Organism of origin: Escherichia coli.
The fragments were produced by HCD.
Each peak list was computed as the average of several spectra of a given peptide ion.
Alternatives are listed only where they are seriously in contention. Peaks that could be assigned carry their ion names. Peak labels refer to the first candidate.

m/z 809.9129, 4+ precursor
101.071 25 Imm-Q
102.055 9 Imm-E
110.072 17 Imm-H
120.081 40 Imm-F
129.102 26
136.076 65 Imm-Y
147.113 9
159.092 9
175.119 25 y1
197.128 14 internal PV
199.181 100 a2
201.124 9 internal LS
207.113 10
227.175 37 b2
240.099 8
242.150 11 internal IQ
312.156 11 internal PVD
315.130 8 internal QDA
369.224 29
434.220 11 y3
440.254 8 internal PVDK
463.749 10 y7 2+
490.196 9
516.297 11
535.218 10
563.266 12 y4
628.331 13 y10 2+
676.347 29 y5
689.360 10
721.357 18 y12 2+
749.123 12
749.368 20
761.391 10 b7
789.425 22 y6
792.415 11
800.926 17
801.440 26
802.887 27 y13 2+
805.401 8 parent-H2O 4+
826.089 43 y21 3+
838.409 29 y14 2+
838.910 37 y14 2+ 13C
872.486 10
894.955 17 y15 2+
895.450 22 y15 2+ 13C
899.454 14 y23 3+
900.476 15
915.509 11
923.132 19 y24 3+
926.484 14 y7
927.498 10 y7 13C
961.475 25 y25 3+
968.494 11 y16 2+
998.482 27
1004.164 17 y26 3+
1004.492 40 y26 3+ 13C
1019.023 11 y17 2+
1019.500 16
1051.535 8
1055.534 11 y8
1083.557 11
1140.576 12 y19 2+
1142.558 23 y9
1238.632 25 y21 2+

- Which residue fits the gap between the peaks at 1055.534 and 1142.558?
  The residue matching the gap of 87.024 is serine (S), residue mass 87.032.

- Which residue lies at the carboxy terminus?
  Arginine, i.e. R.

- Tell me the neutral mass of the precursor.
  Result 3235.622 Da; calc: (m/z − 1.00728) × 4.

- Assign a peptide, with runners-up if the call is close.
  LIQDAGYPVDKTFIAYGELSEHILEVC(+57.02)R
Estimated probability: 99%

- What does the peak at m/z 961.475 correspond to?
  For m/z 961.475, the assignment is y25 3+: the last 25 residues (DAGYPVDKTFIAYGELSEHILEVCR), charge 3+.

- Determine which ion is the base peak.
  The peak at m/z 199.181 comes from a2, that is, the first 2 residues (LI), charge 1+, minus CO.

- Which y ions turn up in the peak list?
  y1, y3, y4, y5, y6, y7, y8, y9, y10, y12, y13, y14, y15, y16, y17, y19, y21, y23, y24, y25 and y26.